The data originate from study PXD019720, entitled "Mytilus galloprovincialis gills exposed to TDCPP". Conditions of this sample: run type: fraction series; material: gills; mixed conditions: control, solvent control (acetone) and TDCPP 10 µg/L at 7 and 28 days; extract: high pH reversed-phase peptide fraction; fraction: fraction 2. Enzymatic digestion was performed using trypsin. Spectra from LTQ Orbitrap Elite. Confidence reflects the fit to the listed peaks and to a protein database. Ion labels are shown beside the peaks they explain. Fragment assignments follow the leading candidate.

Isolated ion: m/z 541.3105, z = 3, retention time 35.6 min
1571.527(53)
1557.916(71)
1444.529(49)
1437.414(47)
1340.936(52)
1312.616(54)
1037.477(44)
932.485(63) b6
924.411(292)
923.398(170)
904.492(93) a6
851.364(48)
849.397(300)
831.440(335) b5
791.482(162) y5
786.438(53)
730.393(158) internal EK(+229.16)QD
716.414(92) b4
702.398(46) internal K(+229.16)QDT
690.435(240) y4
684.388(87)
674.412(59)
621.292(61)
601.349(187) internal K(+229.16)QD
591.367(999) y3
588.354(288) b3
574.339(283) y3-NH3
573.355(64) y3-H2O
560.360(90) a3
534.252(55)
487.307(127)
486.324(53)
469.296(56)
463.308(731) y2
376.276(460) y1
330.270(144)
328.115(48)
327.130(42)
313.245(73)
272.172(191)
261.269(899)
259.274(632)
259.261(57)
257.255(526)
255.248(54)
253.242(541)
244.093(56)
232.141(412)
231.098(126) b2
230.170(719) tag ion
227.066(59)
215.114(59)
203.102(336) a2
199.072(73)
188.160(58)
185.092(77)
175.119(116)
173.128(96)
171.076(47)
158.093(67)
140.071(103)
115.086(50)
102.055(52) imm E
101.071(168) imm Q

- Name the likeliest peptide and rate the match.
  1. TEK(+229.16)QDTVQSK(+229.16) | very strong

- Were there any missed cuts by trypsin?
  1 altogether: after K3.

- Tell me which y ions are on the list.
  y1, y2, y3, y4 and y5.

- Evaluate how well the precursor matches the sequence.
  Theory gives m/z 541.3102; the error is then +0.5 ppm.

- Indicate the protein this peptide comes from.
  Protein DEK (MGAL_10B037649, A0A8B6DCF7), residues 52 to 61.